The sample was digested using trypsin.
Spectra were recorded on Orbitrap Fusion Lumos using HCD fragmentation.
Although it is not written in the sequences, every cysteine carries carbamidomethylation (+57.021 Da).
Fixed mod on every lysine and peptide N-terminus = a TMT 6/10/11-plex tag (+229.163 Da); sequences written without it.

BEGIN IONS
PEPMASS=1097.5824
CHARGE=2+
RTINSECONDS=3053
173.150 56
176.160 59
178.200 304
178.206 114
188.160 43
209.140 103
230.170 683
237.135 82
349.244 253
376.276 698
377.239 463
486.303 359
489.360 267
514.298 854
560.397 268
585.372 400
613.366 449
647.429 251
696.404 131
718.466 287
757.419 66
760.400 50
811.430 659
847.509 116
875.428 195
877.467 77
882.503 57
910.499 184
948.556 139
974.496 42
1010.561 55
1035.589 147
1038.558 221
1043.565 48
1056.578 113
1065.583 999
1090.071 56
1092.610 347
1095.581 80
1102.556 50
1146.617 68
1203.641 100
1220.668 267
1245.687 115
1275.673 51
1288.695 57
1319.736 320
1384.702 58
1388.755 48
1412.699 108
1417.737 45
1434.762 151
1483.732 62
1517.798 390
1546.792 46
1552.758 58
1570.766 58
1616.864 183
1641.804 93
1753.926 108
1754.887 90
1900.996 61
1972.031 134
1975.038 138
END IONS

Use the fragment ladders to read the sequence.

The 2+ precursor at m/z 1097.5824 corresponds to a neutral mass of 2193.150 Da.

y series, C-terminal end first, starting from the mass of water plus a proton (19.018):
y1 376.276: +357.258 = K(+229.16)
y2 489.360: +113.084 = L/I
y3 560.397: +71.037 = A
y4 647.429: +87.032 = S
y5 718.466: +71.037 = A
y6 847.509: +129.043 = E
y7 948.556: +101.047 = T
y8 1035.589: +87.033 = S
y9 1092.610: +57.021 = G
y10 1220.668: +128.058 = Q
y11 1319.736: +99.068 = V
y12 1434.762: +115.026 = D
From the final y ion to the whole peptide (MH+): 759.40 = a gap, not read here

b series, read from the N-terminus, starting from a proton (1.007):
b1 377.239: +376.232 = F with the terminal +229.16
b2 514.298: +137.059 = H
b3 613.366: +99.068 = V
b4 760.400: +147.034 = M(+15.99)
b5 875.428: +115.028 = D
b6 974.496: +99.068 = V
b7 1102.556: +128.060 = Q

The matched sequence, FHVM[Oxidation]DVQGSTEASAIK, has a theoretical mass of 2193.151 Da. Telling L from I takes more than these masses.

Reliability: secure
Explained peaks: 209.140 (int(HV-CO)); 230.170 (whole tag); 237.135 (int(HV)); 349.244 (a1); 376.276 (y1); 377.239 (b1); 486.303 (a2); 489.360 (y2); 514.298 (b2); 560.397 (y3); 585.372 (a3); 613.366 (b3); 647.429 (y4); 696.404 (b4-CH4SO); 718.466 (y5); 760.400 (b4); 811.430 (b5-CH4SO); 847.509 (y6); 875.428 (b5); 910.499 (b6-CH4SO); 948.556 (y7); 974.496 (b6); 1035.589 (y8); 1038.558 (b7-CH4SO); 1065.583 (precursor-CH4SO++); 1092.610 (y9); 1095.581 (b8-CH4SO); 1102.556 (b7); 1203.641 (y10-NH3); 1220.668 (y10); 1319.736 (y11); 1412.699 (b11-CH4SO); 1417.737 (y12-NH3); 1434.762 (y12); 1483.732 (b12-CH4SO); 1517.798 (y13-CH4SO); 1570.766 (b13-CH4SO); 1616.864 (y14-CH4SO); 1641.804 (b14-CH4SO); 1753.926 (y15-CH4SO); 1754.887 (b15-CH4SO)